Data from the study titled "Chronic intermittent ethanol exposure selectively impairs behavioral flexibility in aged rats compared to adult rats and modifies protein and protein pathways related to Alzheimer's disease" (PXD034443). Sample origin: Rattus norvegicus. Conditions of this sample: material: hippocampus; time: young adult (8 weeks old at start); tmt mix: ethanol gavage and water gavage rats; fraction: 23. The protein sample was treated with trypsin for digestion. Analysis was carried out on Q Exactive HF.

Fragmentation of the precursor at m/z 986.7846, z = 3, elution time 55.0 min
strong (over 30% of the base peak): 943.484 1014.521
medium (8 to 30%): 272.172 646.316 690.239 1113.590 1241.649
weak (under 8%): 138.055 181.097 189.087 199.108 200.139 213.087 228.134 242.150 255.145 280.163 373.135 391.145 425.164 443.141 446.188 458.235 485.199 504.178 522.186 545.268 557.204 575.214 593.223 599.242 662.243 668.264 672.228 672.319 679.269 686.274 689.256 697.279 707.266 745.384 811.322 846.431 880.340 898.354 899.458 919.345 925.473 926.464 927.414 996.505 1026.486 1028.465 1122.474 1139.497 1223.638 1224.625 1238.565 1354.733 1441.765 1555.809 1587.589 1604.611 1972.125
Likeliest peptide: TSSDMANPDPDGSQNSLQVAPTVTSGEPR 99%
Modifications: none; Formula: C119H192N36O50S; Theoretical neutral mass: 2957.3309 Da; Precursor error: +0.4 ppm; Explained intensity: 82%; Bond coverage: 19 of 28; From protein: Membrane-associated phosphatidylinositol transfer protein 1 (Pitpnm1, Q5U2N3); Taxon: Rattus norvegicus; Observed mass: 2957.332 Da
Ion assignments:
181.097 int. PT-H2O
189.087 b2
199.108 int. PT
200.139 int. QV-CO
213.087 int. PD
228.134 int. QV
242.150 int. LQ
255.145 y2-NH3
272.172 y2
373.135 b4-H2O
391.145 b4
425.164 int. PDPD
458.235 y4
485.199 int. PDGSQ
504.178 b5-H2O
522.186 b5
545.268 y5
575.214 b6-H2O
593.223 b6
599.242 int. PDGSQN
646.316 y6
679.269 a7
689.256 b7-H2O
690.239 b7-NH3
707.266 b7
745.384 y7
846.431 y8
919.345 b9
925.473 y9-H2O
926.464 y9-NH3
943.484 y9
996.505 y10-H2O
1014.521 y10
1113.590 y11
1223.638 y12-H2O
1224.625 y12-NH3
1241.649 y12
1354.733 y13
1441.765 y14
1555.809 y15
1587.589 b16-NH3
1604.611 b16